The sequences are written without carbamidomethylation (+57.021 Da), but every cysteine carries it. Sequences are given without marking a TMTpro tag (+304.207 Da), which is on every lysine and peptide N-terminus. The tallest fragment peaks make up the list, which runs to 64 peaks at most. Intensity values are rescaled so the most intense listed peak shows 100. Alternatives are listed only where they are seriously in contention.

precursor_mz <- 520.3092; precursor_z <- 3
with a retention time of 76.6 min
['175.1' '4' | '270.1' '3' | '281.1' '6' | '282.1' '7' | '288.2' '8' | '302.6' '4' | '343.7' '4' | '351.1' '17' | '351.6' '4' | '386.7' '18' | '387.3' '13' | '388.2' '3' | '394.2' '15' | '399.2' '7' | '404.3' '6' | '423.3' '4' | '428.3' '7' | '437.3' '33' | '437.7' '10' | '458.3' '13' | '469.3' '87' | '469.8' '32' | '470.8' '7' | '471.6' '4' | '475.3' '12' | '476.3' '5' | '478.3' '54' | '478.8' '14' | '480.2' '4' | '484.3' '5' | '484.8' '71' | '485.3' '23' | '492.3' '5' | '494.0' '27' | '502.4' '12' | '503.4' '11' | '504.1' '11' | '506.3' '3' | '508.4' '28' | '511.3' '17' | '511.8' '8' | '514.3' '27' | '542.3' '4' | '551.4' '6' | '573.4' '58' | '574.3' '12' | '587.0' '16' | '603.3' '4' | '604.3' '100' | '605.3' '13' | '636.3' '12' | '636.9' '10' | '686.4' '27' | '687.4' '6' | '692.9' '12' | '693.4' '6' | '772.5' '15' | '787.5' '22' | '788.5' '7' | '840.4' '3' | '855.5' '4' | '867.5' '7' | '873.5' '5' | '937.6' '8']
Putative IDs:
* VAEPATIDAVLR [high]
PTMs: only the fixed ones
Monoisotopic mass: 1557.9051 Da
Intensity explained: 72%
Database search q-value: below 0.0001
From protein: 3-hydroxyacyl-CoA dehydrogenase PaaC (KY5_4117, A0A291QCF9)
Location: 212-223
Neutral mass: 1557.906 Da
Residues whose order the peaks leave open: P4-A5
Peak identities: 604.3 (b3) | 469.3 (y9-18^2) | 484.8 (b7-18^2) | 573.4 (y5) | 478.3 (y9^2) | 437.3 (b6^2) | 494.0 (b7^2) | 514.3 (p-18^3) | 686.4 (y6) | 787.5 (y7) | 386.7 (b5^2) | 587.0 (b9^2) | 394.2 (y7^2) | 772.5 (b5) | 605.3 (b3 isotope) | 387.3 (y3) | 458.3 (y4) | 475.3 (b2) | 636.3 (b10^2) | 692.9 (b11^2) | 574.3 (y5 isotope) | 937.6 (y9-18) | 288.2 (y2) | 428.3 (b6-18^2) | 788.5 (y7 isotope) | 404.3 (b1) | 687.4 (y6 isotope) | 551.4 (b8^2) | 476.3 (b2 isotope) | 873.5 (b6) | 343.7 (y6^2) | 855.5 (b6-18) | 175.1 (y1) | 388.2 (y3 isotope)

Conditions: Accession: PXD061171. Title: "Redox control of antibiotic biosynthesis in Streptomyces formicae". The sample originates from Streptomyces formicae. Enzyme: trypsin. Acquired on Orbitrap Eclipse with CID. Fragment m/z values are accurate only to about 0.5.